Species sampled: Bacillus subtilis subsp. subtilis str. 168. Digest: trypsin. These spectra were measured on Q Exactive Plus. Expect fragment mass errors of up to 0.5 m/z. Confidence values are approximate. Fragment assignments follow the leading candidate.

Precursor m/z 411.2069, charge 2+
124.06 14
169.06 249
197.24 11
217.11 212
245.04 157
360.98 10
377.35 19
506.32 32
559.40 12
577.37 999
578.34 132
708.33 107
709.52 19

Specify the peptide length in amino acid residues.
A total of 7 residues.

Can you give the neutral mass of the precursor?
The m/z less the proton mass (1.00728), all multiplied by 2, is 820.399 Da.

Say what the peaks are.
217.11: a2
245.04: b2
377.35: y3
506.32: y4
559.40: y5-H2O
577.37: y5
578.34: y5 isotope
708.33: y6
709.52: y6 isotope

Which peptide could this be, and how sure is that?
LMAETEK, high, 99%

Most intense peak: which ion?
m/z 577.37 is assigned as y5, that is, the last 5 residues (AETEK), charge 1+.

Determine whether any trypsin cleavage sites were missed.
The peptide contains none.

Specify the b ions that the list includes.
b2.

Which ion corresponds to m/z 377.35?
The annotation at m/z 377.35 is y3, which stands for the last 3 residues (TEK), charge 1+.